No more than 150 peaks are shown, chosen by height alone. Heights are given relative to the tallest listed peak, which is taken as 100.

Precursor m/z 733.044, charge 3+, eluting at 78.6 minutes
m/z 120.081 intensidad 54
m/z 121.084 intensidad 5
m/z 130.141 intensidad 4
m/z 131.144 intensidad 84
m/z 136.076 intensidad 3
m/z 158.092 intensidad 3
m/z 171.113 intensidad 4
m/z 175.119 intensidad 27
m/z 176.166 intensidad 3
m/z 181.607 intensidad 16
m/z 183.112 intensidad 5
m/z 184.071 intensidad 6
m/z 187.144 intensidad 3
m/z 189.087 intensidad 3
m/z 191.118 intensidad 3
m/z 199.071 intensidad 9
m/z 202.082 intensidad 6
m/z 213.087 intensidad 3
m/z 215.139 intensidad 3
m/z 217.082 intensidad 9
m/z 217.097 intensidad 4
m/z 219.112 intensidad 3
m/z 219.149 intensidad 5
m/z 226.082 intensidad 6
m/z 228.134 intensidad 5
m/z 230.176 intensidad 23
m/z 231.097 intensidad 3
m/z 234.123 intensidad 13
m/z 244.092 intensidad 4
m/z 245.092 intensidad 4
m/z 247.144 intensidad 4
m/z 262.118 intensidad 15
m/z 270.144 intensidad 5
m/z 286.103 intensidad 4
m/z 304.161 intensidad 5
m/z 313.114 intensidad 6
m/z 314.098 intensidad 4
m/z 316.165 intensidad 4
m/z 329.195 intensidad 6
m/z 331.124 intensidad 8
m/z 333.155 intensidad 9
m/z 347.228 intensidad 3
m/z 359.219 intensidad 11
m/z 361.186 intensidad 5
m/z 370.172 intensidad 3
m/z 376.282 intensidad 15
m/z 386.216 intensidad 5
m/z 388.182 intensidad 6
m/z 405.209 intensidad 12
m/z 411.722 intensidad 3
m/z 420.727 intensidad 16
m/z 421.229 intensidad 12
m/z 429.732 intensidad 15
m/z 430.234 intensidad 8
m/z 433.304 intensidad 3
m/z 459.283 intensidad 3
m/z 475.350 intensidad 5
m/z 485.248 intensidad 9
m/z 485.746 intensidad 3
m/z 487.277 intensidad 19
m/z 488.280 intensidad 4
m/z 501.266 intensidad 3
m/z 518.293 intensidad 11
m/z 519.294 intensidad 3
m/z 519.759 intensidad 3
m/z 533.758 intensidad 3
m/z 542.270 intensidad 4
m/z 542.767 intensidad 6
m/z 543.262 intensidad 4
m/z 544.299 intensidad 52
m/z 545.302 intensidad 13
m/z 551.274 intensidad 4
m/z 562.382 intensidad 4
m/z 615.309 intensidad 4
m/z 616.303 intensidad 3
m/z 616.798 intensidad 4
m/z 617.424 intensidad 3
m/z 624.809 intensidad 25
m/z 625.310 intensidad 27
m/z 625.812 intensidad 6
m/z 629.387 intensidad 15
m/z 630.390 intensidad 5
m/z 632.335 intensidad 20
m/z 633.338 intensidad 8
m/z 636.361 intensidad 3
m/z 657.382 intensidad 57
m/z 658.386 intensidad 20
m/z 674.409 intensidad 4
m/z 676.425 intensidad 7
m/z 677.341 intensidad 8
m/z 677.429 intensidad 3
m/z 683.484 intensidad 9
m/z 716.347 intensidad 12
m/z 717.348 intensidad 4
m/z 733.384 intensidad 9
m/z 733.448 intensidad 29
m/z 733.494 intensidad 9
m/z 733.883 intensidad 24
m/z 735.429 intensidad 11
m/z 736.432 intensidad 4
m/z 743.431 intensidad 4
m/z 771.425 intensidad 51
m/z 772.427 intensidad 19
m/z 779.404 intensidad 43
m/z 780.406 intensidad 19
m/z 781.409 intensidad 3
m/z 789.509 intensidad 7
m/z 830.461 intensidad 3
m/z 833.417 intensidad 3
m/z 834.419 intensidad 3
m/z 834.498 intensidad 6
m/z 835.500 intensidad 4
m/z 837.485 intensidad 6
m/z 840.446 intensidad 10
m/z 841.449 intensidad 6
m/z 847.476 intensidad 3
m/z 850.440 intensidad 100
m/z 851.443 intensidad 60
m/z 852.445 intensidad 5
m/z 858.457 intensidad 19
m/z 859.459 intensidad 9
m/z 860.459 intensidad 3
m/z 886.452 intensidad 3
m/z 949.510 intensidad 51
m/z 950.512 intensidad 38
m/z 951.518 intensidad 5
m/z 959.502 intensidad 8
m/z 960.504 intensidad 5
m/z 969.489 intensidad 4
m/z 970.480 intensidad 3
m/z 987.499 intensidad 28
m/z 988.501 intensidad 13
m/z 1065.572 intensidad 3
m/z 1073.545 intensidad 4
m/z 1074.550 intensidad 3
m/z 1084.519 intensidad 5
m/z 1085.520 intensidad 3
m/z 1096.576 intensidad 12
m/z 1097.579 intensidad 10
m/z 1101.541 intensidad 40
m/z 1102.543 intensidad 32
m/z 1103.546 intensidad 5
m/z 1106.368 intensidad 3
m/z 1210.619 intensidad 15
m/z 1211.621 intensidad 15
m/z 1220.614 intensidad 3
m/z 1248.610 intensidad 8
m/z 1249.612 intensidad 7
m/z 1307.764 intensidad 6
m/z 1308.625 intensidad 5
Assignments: 175.12 [y1 +R], 304.16 [y2 +E], 405.21 [y3 +T], 518.29 [y4 +L], 632.34 [y5 +N], 779.40 [y6 +F], 850.44 [y7 +A], 949.51 [y8 +V], 1096.58 [y9 +F], 1210.62 [y10 +N], 487.28 [b2 +(tmt)-EQ], 544.30 [b3 +G], 657.38 [b4 +L], 771.43 [b5 +N], 858.46 [b6 +S], 987.50 [b7 +E], 1101.54 [b8 +N], 1248.61 [b9 +F], 158.09 [y1-17], 388.18 [y3-17], 501.27 [y4-17], 615.31 [y5-17], 833.42 [y7-17], 840.45 [b6-18], 969.49 [b7-18], 1084.52 [b8-17], 830.46 [a6], 959.50 [a7], 1073.55 [a8], 1220.61 [a9], 171.11 [internal-GL], 184.07 [internal-NS-18], 187.14 [internal-LT-28], 189.09 [internal-SE-28], 191.12 [internal-AF-28], 199.07 [internal-SE-18], 202.08 [internal-NS], 213.09 [internal-TE-18], 215.14 [internal-LT], 217.08 [internal-SE], 219.11 [internal-AF], 219.15 [internal-FV-28], 226.08 [internal-EN-18], 228.13 [internal-LN], 231.10 [internal-TE], 234.12 [internal-NF-28], 244.09 [internal-EN], 247.14 [internal-FV], 262.12 [internal-NF], 313.11 [internal-NSE-18], 331.12 [internal-NSE], 333.16 [internal-AFN], 361.19 [internal-NFV], 120.08 [imm(F)], 130.14 [reporter ion], 131.14 [reporter ion], 121.08 [imm(F) M+1], 488.28 [b2 M+1], 519.29 [y4 M+1], 545.30 [b3 M+1], 633.34 [y5 M+1], 658.39 [b4 M+1], 772.43 [b5 M+1], 780.41 [y6 M+1], 781.41 [y6 M+2], 834.42 [y7-17 M+1], 841.45 [b6-18 M+1], 851.44 [y7 M+1], 852.45 [y7 M+2], 859.46 [b6 M+1], 860.46 [b6 M+2], 950.51 [y8 M+1], 951.52 [y8 M+2], 960.50 [a7 M+1], 988.50 [b7 M+1], 1074.55 [a8 M+1], 1085.52 [b8-17 M+1], 1097.58 [y9 M+1], 1102.54 [b8 M+1], 1103.55 [b8 M+2], 1211.62 [y10 M+1], 1249.61 [b9 M+1]
Interpretation: (tmt)-EQGLNSENFVAFNLTER, probability 99%
Modifications: a TMT 6/10/11-plex tag on the N-terminus
Elemental formula: C93[13C]4H150N25[15N]O32
Monoisotopic mass: 2196.1014 Da
Bonds covered: 15 of 16
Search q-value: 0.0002
Residues whose order the peaks leave open: E1-Q2

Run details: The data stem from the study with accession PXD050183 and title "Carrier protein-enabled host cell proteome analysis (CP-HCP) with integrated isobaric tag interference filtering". Sample origin: Escherichia coli. The sample: strain: DH5-alpha; material: cell lysate digest; medium: LB broth. Digestion was done with trypsin. The measurements used Orbitrap Fusion as the mass spectrometer and HCD for fragmentation.